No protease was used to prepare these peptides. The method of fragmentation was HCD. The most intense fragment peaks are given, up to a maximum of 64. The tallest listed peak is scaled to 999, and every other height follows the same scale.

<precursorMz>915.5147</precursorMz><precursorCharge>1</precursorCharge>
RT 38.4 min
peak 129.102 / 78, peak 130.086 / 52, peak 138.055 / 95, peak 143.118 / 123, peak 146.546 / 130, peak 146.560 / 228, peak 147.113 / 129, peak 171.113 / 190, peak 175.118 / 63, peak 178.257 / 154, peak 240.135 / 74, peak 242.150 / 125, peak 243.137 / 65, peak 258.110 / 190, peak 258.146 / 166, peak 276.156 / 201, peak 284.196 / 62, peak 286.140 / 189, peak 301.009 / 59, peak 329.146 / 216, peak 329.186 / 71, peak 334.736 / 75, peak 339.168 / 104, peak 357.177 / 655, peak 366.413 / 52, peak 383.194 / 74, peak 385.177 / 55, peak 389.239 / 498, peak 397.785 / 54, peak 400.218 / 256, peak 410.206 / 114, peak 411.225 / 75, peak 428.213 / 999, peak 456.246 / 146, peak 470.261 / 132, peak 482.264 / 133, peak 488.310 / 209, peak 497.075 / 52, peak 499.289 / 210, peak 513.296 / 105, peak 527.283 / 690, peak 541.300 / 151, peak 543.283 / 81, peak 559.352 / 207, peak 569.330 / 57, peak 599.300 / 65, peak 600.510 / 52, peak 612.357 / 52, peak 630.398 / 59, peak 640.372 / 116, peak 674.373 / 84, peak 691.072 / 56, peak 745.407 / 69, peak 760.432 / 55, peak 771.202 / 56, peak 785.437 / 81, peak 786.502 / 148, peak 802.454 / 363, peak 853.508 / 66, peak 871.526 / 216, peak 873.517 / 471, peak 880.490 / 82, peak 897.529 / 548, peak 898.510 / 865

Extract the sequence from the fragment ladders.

Charge 1+ and m/z 915.5147 put the neutral mass of the precursor at 914.507 Da.

y ladder (C-terminus first), start = water + proton (19.018):
y1 147.113: +128.095 = K
y2 276.156: +129.043 = E
y3 389.239: +113.083 = L/I
y4 488.310: +99.071 = V
y5 559.352: +71.042 = A
y6 674.373: +115.021 = D
y7 745.407: +71.034 = A
What remains between the final y ion and the whole peptide (MH+)? 170.11 = possibly A + V, or G + L/I (order not shown)

Starting from a proton (1.007), the b series reads from the N-terminus:
b2 171.113: +170.106 = possibly A + V, or G + L/I (order not shown)
b3 242.150: +71.037 = A
b4 357.177: +115.027 = D
b5 428.213: +71.036 = A
b6 527.283: +99.070 = V
b7 640.372: +113.089 = L/I
Gap between the last b ion and the whole peptide (MH+, less water): 257.13 = possibly A + W, or E + K, or R + T (order not shown)

Together the steps give <170.106>ADAVLEK, with each open stretch written as its mass. L stands for leucine or isoleucine, which have the same mass.

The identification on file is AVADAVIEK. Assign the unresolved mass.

170.106 = AV (calculated 170.106)
Peptide mass: 914.507 Da (calculated).

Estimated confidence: 99%
Interpreted peaks: y1+ 147.113 | y2+ 276.156 | y3+ 389.239 | y4+ 488.310 | y5+ 559.352 | y6+ 674.373 | y7+ 745.407 | b2+ 171.113 | b3+ 242.150 | b4+ 357.177 | b5+ 428.213 | b6+ 527.283 | b7+ 640.372 | y1-H2O+ 129.102 | y2-H2O+ 258.146 | b4-H2O+ 339.168 | b5-H2O+ 410.206 | a2+ 143.118 | a5+ 400.218 | a6+ 499.289 | internal ADA 258.110 | internal AVI 284.196 | internal VAD 286.140